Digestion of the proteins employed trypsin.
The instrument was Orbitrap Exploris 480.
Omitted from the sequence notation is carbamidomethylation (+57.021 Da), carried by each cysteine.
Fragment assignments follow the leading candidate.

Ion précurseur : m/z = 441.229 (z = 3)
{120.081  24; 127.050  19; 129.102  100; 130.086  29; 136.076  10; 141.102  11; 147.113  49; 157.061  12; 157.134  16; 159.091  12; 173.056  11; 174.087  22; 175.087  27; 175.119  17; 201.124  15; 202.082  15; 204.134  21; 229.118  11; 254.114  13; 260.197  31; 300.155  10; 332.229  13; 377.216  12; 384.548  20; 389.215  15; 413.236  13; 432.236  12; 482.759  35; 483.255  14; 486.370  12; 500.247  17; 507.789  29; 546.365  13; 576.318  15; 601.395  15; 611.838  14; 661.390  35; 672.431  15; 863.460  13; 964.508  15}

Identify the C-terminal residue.
K = lysine.

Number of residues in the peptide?
It has 12 residues.

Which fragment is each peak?
y1 +K = 147.113, y2 +G = 204.134, y3 +K = 332.229, y5 +TL = 546.365, y6 +D = 661.390, y7 +W(ox) = 863.460, y7^2 = 432.236, y8 +T = 964.508, y8^2 = 482.759, b2 +NS = 202.082, y1-H2O = 129.102, y1-NH3 = 130.086, a2 = 174.087, imm. W = 159.091

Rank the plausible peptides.
NSGVTW(ox)DTLKGK, high

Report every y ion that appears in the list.
y1, y2, y3, y5, y6, y7 and y8.

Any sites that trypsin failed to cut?
Yes; the enzyme missed 1, after K10.